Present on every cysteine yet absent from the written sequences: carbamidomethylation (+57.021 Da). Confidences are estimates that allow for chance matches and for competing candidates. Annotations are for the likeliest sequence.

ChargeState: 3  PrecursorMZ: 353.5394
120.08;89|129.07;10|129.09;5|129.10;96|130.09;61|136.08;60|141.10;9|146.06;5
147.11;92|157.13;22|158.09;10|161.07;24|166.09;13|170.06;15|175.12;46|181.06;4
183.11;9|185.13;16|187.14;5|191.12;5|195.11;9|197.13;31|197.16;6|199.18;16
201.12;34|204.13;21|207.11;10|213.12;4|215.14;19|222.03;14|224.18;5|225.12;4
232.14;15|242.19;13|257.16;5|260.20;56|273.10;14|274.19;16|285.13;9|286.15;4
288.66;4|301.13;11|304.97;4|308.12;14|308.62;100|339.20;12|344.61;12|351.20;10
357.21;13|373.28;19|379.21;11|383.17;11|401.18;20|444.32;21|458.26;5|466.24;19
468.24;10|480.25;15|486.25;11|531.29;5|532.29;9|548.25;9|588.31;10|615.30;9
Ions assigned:
y1: 147.11
y2: 260.20
y3: 373.28
y3^2: 187.14
y4: 444.32
b2: 242.19
b3: 357.21
b4: 486.25
b5: 615.30
y1-18: 129.10
y1-17: 130.09
b2-18: 224.18
b3-18: 339.20
b4-18: 468.24
a4: 458.26
Plausible peptides:
  KLDEEALLK	very strong
Mods: none | Calculated monoisotopic mass: 1057.6019 Da | Mass error: -5.2 ppm | Intensity explained: 34% | Cleavages seen: 7 of 8 | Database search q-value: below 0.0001 | Protein: U4/U6.U5 tri-snRNP-associated protein 1 (Sart1, Q9Z315) | Residues: 755-763

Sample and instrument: The analysed material came from Mus musculus. Enzyme used for proteolysis: trypsin. Acquisition: HCD on Q Exactive HF.